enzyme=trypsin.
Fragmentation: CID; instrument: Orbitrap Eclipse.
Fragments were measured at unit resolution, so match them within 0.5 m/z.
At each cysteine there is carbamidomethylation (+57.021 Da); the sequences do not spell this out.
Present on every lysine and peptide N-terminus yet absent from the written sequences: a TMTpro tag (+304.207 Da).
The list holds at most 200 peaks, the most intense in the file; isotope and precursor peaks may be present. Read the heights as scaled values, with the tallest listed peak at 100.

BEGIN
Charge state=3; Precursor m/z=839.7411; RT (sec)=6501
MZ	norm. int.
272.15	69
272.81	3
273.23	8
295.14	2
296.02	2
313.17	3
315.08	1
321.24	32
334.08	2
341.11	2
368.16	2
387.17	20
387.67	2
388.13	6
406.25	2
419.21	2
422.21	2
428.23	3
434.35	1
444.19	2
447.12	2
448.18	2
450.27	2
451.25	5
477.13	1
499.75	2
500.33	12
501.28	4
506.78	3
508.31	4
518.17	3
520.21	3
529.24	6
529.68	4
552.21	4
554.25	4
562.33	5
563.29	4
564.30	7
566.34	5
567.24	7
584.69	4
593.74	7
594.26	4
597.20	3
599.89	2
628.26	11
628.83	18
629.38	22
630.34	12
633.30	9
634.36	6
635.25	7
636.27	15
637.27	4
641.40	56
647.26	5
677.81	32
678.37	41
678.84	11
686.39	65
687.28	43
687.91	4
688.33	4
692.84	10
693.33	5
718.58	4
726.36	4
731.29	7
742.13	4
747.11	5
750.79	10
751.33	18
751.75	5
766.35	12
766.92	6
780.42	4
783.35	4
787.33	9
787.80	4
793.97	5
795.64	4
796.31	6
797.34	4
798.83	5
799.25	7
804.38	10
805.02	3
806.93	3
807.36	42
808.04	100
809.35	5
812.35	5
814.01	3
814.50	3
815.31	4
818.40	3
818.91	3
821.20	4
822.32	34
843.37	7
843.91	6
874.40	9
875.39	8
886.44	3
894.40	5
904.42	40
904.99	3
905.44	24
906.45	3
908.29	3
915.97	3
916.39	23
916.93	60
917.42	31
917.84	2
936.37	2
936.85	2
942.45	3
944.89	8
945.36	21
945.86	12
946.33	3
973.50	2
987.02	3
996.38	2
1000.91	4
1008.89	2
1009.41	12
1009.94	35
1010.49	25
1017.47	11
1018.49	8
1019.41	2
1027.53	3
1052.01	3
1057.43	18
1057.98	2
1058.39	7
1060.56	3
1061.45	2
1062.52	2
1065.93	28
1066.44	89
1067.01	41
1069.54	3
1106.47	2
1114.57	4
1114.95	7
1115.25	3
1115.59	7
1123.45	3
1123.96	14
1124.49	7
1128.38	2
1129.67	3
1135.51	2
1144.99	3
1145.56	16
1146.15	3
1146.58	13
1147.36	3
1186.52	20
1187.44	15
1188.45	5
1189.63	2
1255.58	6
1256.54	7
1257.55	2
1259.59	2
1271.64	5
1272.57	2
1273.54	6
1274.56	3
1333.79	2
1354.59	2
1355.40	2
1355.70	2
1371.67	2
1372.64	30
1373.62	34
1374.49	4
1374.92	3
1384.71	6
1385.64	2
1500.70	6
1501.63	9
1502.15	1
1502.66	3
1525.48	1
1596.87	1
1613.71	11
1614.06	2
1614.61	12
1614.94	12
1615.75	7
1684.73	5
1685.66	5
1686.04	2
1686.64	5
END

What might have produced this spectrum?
{"TNDSDGYESVQIAFGEIDPR": 0.99}

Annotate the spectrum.
272.15 → y2+
387.17 → y3+
406.25 → b1+
500.33 → y4+
501.28 → y4+ M+1
629.38 → y5+
635.25 → b3+
677.81 → b10-H2O++
686.39 → y6+
751.33 → b11++
807.36 → b12++
886.44 → y8-H2O+
894.40 → b6+
904.42 → y8+
916.93 → b14++
945.36 → b15++
1009.94 → b16++
1017.47 → y9+
1018.49 → y9+ M+1
1057.43 → b7+
1066.44 → b17++
1123.96 → b18++
1145.56 → y10+
1186.52 → b8+
1187.44 → b8+ M+1
1255.58 → b9-H2O+
1256.54 → b9-NH3+
1257.55 → b9-NH3+ M+1
1273.54 → b9+
1274.56 → b9+ M+1
1372.64 → b10+
1500.70 → b11+
1613.71 → b12+
1684.73 → b13+
1685.66 → b13+ M+1

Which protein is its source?
Large ribosomal subunit protein uL3 (rplC, A0A291QEC9), residues 43 to 62.

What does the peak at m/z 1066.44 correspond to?
The peak at m/z 1066.44 comes from b17++, that is, the first 17 residues (TNDSDGYESVQIAFGEI), charge 2+.

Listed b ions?
b1, b3, b6, b7, b8, b9, b10, b11, b12, b13, b14, b15, b16, b17 and b18.